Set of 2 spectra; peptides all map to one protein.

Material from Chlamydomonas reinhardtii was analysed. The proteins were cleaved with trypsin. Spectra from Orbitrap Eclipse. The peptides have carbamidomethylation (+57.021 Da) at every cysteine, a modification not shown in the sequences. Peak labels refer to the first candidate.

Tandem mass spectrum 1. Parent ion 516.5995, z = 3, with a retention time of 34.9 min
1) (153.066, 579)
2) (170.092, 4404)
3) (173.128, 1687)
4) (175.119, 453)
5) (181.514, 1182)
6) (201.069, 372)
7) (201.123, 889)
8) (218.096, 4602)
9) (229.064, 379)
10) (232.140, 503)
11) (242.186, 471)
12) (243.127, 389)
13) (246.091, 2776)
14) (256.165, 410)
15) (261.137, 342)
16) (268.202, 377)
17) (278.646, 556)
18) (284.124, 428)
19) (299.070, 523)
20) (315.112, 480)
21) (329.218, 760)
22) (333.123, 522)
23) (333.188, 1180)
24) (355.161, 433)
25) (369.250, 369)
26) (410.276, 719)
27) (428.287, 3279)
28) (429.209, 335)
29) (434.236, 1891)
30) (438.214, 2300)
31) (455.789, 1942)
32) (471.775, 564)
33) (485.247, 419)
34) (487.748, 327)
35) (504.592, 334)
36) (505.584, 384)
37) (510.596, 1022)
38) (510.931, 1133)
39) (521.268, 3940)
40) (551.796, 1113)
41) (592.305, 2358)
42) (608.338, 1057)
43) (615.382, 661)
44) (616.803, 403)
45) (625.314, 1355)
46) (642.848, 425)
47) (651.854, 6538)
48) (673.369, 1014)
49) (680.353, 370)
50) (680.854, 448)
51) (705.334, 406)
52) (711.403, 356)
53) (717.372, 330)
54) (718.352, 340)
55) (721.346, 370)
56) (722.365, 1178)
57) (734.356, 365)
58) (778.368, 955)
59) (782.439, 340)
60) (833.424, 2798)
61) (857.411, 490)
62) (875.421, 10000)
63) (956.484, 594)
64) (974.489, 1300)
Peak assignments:
| m/z | ion |
|---|---|
| 173.128 | internal SI-CO |
| 175.119 | y1 |
| 201.123 | internal SI |
| 218.096 | a2 |
| 229.064 | b2-NH3 |
| 232.140 | y2 |
| 242.186 | internal IK |
| 246.091 | b2 |
| 261.137 | y5++ |
| 278.646 | b5-H2O++ |
| 284.124 | internal PGE |
| 315.112 | b3-H2O |
| 329.218 | internal SIK |
| 333.123 | b3 |
| 333.188 | y3 |
| 355.161 | internal PGEA |
| 428.287 | internal SIKV |
| 429.209 | y9-H2O++ |
| 434.236 | y4 |
| 438.214 | y9++ |
| 487.748 | y10++ |
| 510.596 | p-H2O+++ |
| 510.931 | p-H2O+++ isotope |
| 521.268 | y5 |
| 551.796 | y11++ |
| 592.305 | y6 |
| 608.338 | y12++ |
| 642.848 | y13-H2O++ |
| 651.854 | y13++ |
| 673.369 | b6 |
| 717.372 | y14++ |
| 721.346 | y7 |
| 778.368 | y8 |
| 857.411 | y9-H2O |
| 875.421 | y9 |
| 956.484 | b9 |
| 974.489 | y10 |
Peptide call: NMSIKVPGEASTTGR (very strong, 99%)

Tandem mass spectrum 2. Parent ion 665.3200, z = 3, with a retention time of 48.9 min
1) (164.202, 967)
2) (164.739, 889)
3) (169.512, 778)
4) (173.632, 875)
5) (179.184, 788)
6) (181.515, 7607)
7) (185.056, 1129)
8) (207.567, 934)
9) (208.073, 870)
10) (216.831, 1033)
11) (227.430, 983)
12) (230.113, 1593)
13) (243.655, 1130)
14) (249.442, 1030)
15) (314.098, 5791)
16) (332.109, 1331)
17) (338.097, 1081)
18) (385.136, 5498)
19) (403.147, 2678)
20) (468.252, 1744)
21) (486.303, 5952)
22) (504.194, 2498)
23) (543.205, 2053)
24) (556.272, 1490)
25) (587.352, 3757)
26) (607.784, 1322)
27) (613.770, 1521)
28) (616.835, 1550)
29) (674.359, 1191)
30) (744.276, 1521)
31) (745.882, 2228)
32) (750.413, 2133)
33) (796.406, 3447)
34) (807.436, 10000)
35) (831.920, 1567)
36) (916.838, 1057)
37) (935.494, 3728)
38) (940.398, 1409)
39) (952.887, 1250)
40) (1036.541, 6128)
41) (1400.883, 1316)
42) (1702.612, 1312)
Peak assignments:
| m/z | ion |
|---|---|
| 230.113 | internal TQ |
| 243.655 | y4++ |
| 314.098 | b3-H2O |
| 332.109 | b3 |
| 385.136 | b4-H2O |
| 403.147 | b4 |
| 468.252 | y8++ |
| 486.303 | y4 |
| 504.194 | b5 |
| 543.205 | b6-H2O |
| 587.352 | y5 |
| 616.835 | y11++ |
| 744.276 | b9-H2O |
| 745.882 | y15++ |
| 750.413 | y6 |
| 796.406 | y16++ |
| 807.436 | y7 |
| 831.920 | y17++ |
| 935.494 | y8 |
| 940.398 | b11-H2O |
| 1036.541 | y9 |
Peptide call: [Acetyl]-SDSATGSGGPVTQGYTPLTR (very strong, 99%)

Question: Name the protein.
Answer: Uncharacterized protein (CHLRE_06g272350v5, A0A2K3DNE6).

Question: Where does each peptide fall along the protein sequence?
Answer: SDSATGSGGPVTQGYTPLTR (2-21), NMSIKVPGEASTTGR (48-62).

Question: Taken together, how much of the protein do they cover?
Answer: The peptides include 35 of the 765 residues of the protein (5%).